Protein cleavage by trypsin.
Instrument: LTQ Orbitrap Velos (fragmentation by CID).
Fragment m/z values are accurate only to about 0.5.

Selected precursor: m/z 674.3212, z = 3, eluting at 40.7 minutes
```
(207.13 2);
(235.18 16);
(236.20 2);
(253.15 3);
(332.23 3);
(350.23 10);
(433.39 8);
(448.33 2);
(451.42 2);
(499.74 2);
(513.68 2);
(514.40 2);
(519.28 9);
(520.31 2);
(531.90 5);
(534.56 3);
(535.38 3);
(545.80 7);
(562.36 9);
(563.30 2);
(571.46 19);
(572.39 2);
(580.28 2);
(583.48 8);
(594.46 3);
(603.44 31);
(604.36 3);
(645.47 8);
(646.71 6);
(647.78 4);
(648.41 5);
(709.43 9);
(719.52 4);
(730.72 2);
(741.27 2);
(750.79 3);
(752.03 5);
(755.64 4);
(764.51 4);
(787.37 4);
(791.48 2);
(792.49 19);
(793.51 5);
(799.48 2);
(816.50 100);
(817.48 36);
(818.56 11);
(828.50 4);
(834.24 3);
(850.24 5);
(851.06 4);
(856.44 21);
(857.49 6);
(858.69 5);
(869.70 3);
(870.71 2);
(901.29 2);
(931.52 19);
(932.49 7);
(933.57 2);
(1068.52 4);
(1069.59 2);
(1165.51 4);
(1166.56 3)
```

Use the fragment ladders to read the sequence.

Precursor m/z 674.3212 at 3+ works out to 2019.942 Da neutral mass.

Beginning at water plus a proton (19.018), read the y ions from the C-terminus:
y ion 448.33: +429.31 = an open gap
y ion 519.28: +70.95 = A
y ion 648.41: +129.13 = E
y ion 719.52: +71.11 = A
y ion 816.50: +96.98 = P
y ion 931.52: +115.02 = D
y ion 1068.52: +137.00 = H
y ion 1165.51: +96.99 = P
From the last y ion up to MH+: 855.44 = an open gap

The b ladder begins at 1.007 (a proton) and is read from the N-terminus:
b1 433.39: +432.38 = Q with the terminal +304.21
b2 562.36: +128.97 = E
b3 709.43: +147.07 = a mass that would fit F, or M(+15.99)
b4 856.44: +147.01 = F

Putting the steps together: (itraq8)-QE[gap 147.07]FPHDPAEA[gap 429.31]. This is not a full sequence.

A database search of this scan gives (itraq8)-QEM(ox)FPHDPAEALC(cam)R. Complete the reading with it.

147.07: M(ox), 147.035 by calculation
429.31: LC(cam)R, 429.216 by calculation
The peptide's calculated mass is 2019.945 Da.

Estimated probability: 99%
Annotated peaks: 433.39 (b1), 448.33 (y3), 519.28 (y4), 520.31 (y4 isotope), 545.80 (b6++), 562.36 (b2), 563.30 (b2 isotope), 583.48 (y10++), 603.44 (b7++), 648.41 (y5), 709.43 (b3), 719.52 (y6), 752.03 (b10++), 787.37 (b11++), 816.50 (y7), 817.48 (y7 isotope), 828.50 (a4), 856.44 (b4), 857.49 (b4 isotope), 931.52 (y8), 932.49 (y8 isotope), 1068.52 (y9), 1069.59 (y9 isotope), 1165.51 (y10), 1166.56 (y10 isotope)